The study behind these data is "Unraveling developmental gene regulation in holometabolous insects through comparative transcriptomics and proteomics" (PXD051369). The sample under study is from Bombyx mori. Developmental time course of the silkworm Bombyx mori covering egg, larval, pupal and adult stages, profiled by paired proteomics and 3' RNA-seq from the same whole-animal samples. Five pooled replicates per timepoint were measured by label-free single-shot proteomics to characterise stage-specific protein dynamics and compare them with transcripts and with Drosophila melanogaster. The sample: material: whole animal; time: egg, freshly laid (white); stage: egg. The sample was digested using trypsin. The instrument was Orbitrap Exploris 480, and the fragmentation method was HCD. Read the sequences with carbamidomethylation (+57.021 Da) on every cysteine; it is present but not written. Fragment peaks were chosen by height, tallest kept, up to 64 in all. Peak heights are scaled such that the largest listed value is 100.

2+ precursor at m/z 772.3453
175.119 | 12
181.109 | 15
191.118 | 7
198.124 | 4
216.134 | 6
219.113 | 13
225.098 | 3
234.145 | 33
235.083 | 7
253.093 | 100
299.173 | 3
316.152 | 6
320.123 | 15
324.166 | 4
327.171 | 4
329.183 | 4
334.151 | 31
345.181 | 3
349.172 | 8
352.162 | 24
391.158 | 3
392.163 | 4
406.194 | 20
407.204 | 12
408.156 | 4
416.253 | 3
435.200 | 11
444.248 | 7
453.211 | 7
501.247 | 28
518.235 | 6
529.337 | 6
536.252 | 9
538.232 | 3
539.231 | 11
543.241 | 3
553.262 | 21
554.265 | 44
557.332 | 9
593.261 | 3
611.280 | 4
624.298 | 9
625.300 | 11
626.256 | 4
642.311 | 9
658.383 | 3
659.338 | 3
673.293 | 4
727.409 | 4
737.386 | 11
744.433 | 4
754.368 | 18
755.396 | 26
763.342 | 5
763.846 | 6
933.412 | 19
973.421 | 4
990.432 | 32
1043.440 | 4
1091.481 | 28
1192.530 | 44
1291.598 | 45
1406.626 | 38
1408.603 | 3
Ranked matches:
#1 HDVTTGPYGDYYR	99%
Modified residues: none
Mass error: +1.4 ppm
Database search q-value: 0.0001
Protein: Peptidase M14 domain-containing protein (101740426, A0A8R2R947)
Residues: 380-392
Species: Bombyx mori
Order not fixed by the main ion series: P7-Y8, G9-D10
Fragment assignments:
ion	m/z
b(2)	253.093
y(11)	1291.598
y(10)	1192.530
y(12)	1406.626
y(8)	990.432
b(3)-H2O	334.151
y(9)	1091.481
y(3)	501.247
b(3)	352.162
y(7)	933.412
y(1)	175.119
b(4)-H2O	435.200
b(5)-H2O	536.252
b(2)-H2O	235.083
b(4)	453.211
parent-H2O++ M+1	763.846
int. DVT	316.152
parent-H2O++	763.342
y(5)	673.293
a(3)	324.166
b(6)	611.280
b(10)	1043.440
a(2)	225.098